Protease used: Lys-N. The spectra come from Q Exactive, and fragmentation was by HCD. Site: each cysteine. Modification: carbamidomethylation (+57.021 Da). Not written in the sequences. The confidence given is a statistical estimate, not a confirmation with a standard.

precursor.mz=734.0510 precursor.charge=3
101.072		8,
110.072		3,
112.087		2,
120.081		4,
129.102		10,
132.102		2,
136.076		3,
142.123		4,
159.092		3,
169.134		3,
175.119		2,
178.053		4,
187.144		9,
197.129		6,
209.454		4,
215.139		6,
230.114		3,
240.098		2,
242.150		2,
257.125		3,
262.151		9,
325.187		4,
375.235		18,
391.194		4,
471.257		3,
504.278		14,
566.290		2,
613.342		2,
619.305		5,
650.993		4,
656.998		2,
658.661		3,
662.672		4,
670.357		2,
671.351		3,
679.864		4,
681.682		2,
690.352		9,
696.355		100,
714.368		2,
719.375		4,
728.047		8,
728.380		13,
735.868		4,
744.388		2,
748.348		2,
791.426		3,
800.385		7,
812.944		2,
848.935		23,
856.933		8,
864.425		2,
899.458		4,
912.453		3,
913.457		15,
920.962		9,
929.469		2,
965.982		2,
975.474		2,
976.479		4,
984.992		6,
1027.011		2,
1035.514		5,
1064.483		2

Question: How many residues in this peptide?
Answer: Number of residues: 18.

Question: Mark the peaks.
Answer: 132.102 y1 +L, 375.235 y3 +SR, 504.278 y4 +E, 619.305 y5 +D, 748.348 y6 +E, 975.474 y8 +NL, 566.290 y9(2+) +R, 679.864 y11(2+) +AR, 744.388 y12(2+) +E, 929.469 y15(2+) +QLE, 662.672 y16(3+) +Q, 215.139 b2 +LT, 471.257 b4 +QQ, 913.457 b8, 613.342 b10(2+) +RR, 670.357 b11(2+) +N, 791.426 b13(2+) +LE, 848.935 b14(2+) +D, 671.351 y11-17(2+), 735.868 y12-17(2+), 800.385 y13-17(2+), 856.933 y14-17(2+), 920.962 y15-17(2+), 984.992 y16-17(2+), 1035.514 y17-17(2+), 197.129 b2-18, 325.187 b3-18, 696.355 b6-17, 187.144 a2, 728.047 prec-18(3+), 728.380 prec-17(3+), 230.114 int. TQ, 242.150 int. QL, 257.125 int. QQ, 101.072 immonium Q, 112.087 immonium R-17

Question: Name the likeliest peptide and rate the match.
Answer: {"LTQQLEEARRNLEDESRL": "secure, 99%"}